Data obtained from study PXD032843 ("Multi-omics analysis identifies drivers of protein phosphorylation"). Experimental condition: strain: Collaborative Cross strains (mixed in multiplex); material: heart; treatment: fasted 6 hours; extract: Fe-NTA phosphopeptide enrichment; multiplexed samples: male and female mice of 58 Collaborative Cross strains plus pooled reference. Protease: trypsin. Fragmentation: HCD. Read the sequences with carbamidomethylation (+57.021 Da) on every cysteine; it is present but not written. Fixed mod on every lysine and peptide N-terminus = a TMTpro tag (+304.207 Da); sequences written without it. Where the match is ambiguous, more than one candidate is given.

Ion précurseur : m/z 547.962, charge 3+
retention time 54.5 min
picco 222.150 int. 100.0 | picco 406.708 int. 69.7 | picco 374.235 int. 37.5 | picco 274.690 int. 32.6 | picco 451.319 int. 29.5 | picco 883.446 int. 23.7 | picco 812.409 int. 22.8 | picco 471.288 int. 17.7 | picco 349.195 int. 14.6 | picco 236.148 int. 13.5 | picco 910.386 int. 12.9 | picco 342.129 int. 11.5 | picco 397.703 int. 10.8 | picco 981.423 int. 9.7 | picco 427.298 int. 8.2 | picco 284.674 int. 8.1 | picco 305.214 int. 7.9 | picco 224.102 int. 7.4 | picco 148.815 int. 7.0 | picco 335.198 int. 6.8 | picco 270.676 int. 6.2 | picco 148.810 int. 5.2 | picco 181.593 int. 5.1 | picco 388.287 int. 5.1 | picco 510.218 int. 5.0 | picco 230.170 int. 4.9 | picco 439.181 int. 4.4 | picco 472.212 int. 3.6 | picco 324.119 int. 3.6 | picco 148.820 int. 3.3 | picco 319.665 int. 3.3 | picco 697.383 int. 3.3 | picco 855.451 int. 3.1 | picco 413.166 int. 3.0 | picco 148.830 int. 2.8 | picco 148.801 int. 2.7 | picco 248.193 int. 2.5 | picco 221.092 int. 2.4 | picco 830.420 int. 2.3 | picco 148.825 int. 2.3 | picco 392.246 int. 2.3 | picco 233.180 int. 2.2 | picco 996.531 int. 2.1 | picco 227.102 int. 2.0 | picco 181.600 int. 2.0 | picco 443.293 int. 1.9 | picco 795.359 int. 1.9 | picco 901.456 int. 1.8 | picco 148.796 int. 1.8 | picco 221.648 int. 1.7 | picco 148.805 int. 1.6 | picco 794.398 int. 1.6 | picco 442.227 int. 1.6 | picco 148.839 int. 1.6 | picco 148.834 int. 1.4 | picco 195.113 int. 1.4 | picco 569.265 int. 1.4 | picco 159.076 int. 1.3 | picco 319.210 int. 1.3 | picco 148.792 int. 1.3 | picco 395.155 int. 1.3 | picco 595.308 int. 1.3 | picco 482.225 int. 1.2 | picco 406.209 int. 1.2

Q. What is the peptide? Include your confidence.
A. S(+79.97)PPEDAIPK
Confidence: secure, 99%

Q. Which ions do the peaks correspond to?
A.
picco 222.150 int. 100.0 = none | picco 406.708 int. 69.7 = none | picco 374.235 int. 37.5 = none | picco 274.690 int. 32.6 = y2^2+ | picco 451.319 int. 29.5 = y1 | picco 883.446 int. 23.7 = b6-H3PO4 | picco 812.409 int. 22.8 = b5-H3PO4 | picco 471.288 int. 17.7 = b2-H3PO4 | picco 349.195 int. 14.6 = none | picco 236.148 int. 13.5 = none | picco 910.386 int. 12.9 = b5 | picco 342.129 int. 11.5 = internal PED | picco 397.703 int. 10.8 = none | picco 981.423 int. 9.7 = b6 | picco 427.298 int. 8.2 = none | picco 284.674 int. 8.1 = none | picco 305.214 int. 7.9 = whole tag | picco 224.102 int. 7.4 = none | picco 148.815 int. 7.0 = none | picco 335.198 int. 6.8 = none | picco 270.676 int. 6.2 = none | picco 148.810 int. 5.2 = none | picco 181.593 int. 5.1 = none | picco 388.287 int. 5.1 = none | picco 510.218 int. 5.0 = internal PPEDA | picco 230.170 int. 4.9 = none | picco 439.181 int. 4.4 = internal PPED | picco 472.212 int. 3.6 = b1 | picco 324.119 int. 3.6 = internal PED-H2O | picco 148.820 int. 3.3 = none | picco 319.665 int. 3.3 = none | picco 697.383 int. 3.3 = b4-H3PO4 | picco 855.451 int. 3.1 = none | picco 413.166 int. 3.0 = internal PEDA | picco 148.830 int. 2.8 = none | picco 148.801 int. 2.7 = none | picco 248.193 int. 2.5 = none | picco 221.092 int. 2.4 = none | picco 830.420 int. 2.3 = none | picco 148.825 int. 2.3 = none | picco 392.246 int. 2.3 = none | picco 233.180 int. 2.2 = none | picco 996.531 int. 2.1 = b7-H3PO4 | picco 227.102 int. 2.0 = none | picco 181.600 int. 2.0 = none | picco 443.293 int. 1.9 = none | picco 795.359 int. 1.9 = b4 | picco 901.456 int. 1.8 = none | picco 148.796 int. 1.8 = none | picco 221.648 int. 1.7 = none | picco 148.805 int. 1.6 = none | picco 794.398 int. 1.6 = none | picco 442.227 int. 1.6 = none | picco 148.839 int. 1.6 = none | picco 148.834 int. 1.4 = none | picco 195.113 int. 1.4 = none | picco 569.265 int. 1.4 = b2 | picco 159.076 int. 1.3 = none | picco 319.210 int. 1.3 = none | picco 148.792 int. 1.3 = none | picco 395.155 int. 1.3 = none | picco 595.308 int. 1.3 = none | picco 482.225 int. 1.2 = none | picco 406.209 int. 1.2 = none

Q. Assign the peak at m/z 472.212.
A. Peak m/z 472.212 -> b1: the first residue (S), charge 1+.

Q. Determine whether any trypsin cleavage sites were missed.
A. Missed sites: 0.

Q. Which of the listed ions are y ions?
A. y1 and y2.